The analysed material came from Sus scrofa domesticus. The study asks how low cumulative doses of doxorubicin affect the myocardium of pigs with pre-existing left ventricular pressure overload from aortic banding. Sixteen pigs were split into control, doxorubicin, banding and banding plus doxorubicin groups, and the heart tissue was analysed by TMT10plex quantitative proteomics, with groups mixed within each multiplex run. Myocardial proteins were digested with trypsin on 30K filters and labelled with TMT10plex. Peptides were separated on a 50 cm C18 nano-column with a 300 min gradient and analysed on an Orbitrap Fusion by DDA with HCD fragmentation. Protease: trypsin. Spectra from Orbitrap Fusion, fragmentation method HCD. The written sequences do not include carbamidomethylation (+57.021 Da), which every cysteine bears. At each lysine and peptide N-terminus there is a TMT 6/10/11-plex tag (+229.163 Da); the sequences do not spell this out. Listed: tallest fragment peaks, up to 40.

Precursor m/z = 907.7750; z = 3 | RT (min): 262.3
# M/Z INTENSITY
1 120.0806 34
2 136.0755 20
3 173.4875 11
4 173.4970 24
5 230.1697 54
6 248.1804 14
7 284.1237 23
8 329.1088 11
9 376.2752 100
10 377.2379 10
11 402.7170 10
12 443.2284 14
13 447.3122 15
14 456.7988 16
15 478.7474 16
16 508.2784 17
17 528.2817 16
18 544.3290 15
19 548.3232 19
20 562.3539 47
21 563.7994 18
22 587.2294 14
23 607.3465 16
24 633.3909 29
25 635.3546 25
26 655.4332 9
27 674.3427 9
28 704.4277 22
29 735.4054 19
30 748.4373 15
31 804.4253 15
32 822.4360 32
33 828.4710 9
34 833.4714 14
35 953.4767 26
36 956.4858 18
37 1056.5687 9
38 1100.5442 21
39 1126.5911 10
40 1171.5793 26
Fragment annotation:
376.2752,y1
562.3539,y2
633.3909,y3
704.4277,y4
833.4714,y5
377.2379,b1
508.2784,b2
607.3465,b3
735.4054,b4
822.4360,b5
953.4767,b6
1100.5442,b7
1171.5793,b8
804.4253,b5-H2O
284.1237,int(PAD)
587.2294,int(PADTSD)
120.0806,imm. F
230.1697,intact tag
Assignment: FMVQSMFAPADTSDMEAAWK
Assignment confidence: 0.99
Modified residues: only the fixed ones | Molecular formula: C116[13C]8H187N25[15N]2O35S3 | Calculated mass: 2720.3054 Da | Precursor mass error: -0.8 ppm | Backbone bonds with an ion: 13 of 19 | Observed mass: 2720.303 Da | Stretches of unproven order: P9-M15
Likely co-fragmented peptide: SINPDEAVAYGAAVQAAILSGDK/3 at m/z 906.83, with b3 544.3290, y3 548.3232, y4 635.3546, y5 748.4373, b7 956.4858, b9 1126.5911